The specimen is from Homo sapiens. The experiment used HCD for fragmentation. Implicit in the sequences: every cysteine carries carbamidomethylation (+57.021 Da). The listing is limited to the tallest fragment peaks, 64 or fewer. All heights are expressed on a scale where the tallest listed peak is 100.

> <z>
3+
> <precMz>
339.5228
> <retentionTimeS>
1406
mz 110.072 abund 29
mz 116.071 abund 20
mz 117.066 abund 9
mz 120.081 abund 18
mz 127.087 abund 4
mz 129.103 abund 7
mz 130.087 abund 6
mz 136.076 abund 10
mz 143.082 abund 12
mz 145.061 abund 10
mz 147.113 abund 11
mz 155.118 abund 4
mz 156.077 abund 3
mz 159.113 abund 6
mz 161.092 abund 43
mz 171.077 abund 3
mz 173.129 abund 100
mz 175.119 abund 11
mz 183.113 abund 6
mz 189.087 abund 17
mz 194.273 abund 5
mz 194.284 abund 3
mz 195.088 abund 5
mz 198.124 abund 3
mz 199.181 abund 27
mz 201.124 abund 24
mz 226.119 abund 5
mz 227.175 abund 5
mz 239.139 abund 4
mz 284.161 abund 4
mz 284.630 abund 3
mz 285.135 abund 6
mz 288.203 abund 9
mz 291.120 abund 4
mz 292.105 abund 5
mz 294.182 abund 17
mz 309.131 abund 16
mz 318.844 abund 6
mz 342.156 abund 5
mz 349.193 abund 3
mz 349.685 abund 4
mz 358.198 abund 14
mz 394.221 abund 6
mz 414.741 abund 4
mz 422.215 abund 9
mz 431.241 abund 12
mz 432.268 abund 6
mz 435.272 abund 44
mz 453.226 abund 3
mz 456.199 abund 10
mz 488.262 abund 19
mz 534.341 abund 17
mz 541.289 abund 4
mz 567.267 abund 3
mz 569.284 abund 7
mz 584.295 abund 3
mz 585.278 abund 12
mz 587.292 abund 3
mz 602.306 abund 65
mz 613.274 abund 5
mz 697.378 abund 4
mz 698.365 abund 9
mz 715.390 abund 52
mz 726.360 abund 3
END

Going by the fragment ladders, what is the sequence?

Precursor at m/z 339.5228 and 3+, hence neutral mass 1015.547 Da.

The y-ion series, read from the C-terminus, with a start of 19.018 (water plus a proton):
y1 147.113: +128.095 = K
y2 294.182: +147.069 = F
y3 431.241: +137.059 = H
y4 488.262: +57.021 = G
y5 602.306: +114.044 = N
y6 715.390: +113.084 = L/I
Going from the last y ion to the whole peptide (MH+): 301.16 = an unread stretch

The steps fix [301.16]LNGHFK, where a mass stands for residues that they leave open. L is written for L/I.

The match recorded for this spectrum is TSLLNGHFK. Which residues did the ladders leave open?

301.16 Da is TSL, whose residues add up to 301.164.
The whole peptide comes to 1015.545 Da, against 1015.547 measured.

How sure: secure
Fragment assignments: 173.129 -> int(SL-CO); 602.306 -> y5; 715.390 -> y6; 161.092 -> a2; 110.072 -> imm. H; 199.181 -> int(LL-CO); 201.124 -> int(SL); 488.262 -> y4; 120.081 -> imm. F; 189.087 -> b2; 294.182 -> y2; 309.131 -> int(NGH); 358.198 -> y6++; 431.241 -> y3; 585.278 -> y5-NH3; 147.113 -> y1; 456.199 -> int(NGHF); 422.215 -> int(LNGH); 698.365 -> y6-NH3; 129.103 -> y1-H2O; 285.135 -> int(HF); 183.113 -> int(SL-H2O); 130.087 -> y1-NH3; 227.175 -> int(LL); 195.088 -> int(GH); 342.156 -> int(GHF); 414.741 -> y7++; 284.161 -> b3-H2O; 349.685 -> y6-NH3++; 171.077 -> b2-H2O